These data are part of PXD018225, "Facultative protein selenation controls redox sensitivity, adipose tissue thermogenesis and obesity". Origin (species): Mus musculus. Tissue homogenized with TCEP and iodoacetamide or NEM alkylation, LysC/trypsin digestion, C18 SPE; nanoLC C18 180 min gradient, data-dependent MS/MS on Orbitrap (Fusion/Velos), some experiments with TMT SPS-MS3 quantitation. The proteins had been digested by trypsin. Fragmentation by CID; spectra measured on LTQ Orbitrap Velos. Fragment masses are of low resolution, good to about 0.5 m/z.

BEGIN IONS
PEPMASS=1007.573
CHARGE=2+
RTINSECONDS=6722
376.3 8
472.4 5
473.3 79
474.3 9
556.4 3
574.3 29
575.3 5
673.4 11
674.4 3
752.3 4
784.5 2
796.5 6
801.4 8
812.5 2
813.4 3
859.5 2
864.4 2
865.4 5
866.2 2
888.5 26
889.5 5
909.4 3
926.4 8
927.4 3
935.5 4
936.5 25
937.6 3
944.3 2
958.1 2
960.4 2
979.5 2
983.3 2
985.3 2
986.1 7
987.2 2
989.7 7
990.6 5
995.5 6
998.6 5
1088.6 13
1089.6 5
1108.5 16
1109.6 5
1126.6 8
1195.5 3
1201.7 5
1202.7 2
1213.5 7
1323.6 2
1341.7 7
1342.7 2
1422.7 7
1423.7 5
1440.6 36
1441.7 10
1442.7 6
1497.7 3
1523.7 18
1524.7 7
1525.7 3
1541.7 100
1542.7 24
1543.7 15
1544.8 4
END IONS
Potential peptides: {"NEILDEVISLSQVTPK[+229.1629]": "99%"}
Modified residues: a TMT 6/10/11-plex tag on K16; Elemental formula: C86[13C]4H153N20[15N]O30; Theoretical neutral mass: 2013.1197 Da; Cleavages seen: 8 of 15; Precursor neutral mass: 2013.131 Da
Peak annotations: {"376.3": "y1", "473.3": "y2", "474.3": "y2 13C", "574.3": "y3", "575.3": "y3 13C", "673.4": "y4", "674.4": "y4 13C", "784.5": "y5-NH3", "796.5": "b7-NH3", "801.4": "y5", "813.4": "b7", "888.5": "y6", "889.5": "y6 13C", "909.4": "b8-NH3", "926.4": "b8", "927.4": "b8 13C", "995.5": "b9-H2O", "998.6": "precursor-H2O++", "1088.6": "y8", "1089.6": "y8 13C", "1108.5": "b10-H2O", "1126.6": "b10", "1195.5": "b11-H2O", "1201.7": "y9", "1202.7": "y9 13C", "1213.5": "b11", "1323.6": "b12-H2O", "1341.7": "b12", "1342.7": "b12 13C", "1422.7": "b13-H2O", "1440.6": "b13", "1441.7": "b13 13C", "1523.7": "b14-H2O", "1541.7": "b14", "1542.7": "b14 13C"}